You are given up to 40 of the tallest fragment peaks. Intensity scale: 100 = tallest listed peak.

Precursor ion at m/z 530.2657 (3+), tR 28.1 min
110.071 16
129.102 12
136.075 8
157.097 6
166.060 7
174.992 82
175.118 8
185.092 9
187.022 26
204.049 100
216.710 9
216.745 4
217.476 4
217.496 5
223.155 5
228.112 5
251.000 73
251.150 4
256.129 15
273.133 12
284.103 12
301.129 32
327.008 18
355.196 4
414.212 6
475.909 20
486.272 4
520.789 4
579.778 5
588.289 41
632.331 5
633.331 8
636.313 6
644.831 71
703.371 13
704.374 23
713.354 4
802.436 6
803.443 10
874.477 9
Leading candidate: YHLGMYHERINR - good, 90%
Chemical formula: C70H105N23O18S | Calculated monoisotopic mass: 1587.7729 Da | Error: +1.5 ppm | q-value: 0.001 | Protein: 2-oxoglutarate dehydrogenase-like, mitochondrial (Ogdhl, E9Q7L0) | Protein's organism: Mus musculus | Precursor neutral mass: 1587.775 Da | Residues whose order the peaks leave open: G4-N11
Fragment assignments: 110.071 imm H, 136.075 imm Y, 175.118 y1, 273.133 a2, 301.129 b2, 414.212 b3, 475.909 y11(3+), 579.778 y9-NH3(2+), 588.289 y9(2+), 636.313 y10-NH3(2+), 644.831 y10(2+), 713.354 y11(2+)
Apparently also in the isolation window: SPAVATEVQR [z=2] - 185.092 b2, 256.129 b3, 355.196 b4, 632.331 y5, 703.371 y6, 802.436 y7

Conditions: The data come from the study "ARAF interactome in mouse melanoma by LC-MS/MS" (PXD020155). Organism of origin: Mus musculus. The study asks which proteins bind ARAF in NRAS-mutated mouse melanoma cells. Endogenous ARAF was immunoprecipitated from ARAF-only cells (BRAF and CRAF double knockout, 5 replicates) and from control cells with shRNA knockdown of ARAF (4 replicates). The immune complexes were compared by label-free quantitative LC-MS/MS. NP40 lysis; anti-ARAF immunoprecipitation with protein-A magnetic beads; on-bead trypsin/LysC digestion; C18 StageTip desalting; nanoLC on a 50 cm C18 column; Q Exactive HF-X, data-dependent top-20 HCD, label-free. The sample: strain: NRAS-mutated mouse melanoma cells; material: cultured melanoma cells; medium: HAM F-12 with 10% fetal bovine serum; extract: anti-ARAF immunoprecipitation, on-bead tryptic digest. Protein digestion was performed with trypsin. Spectra were recorded on Q Exactive HF-X using HCD fragmentation.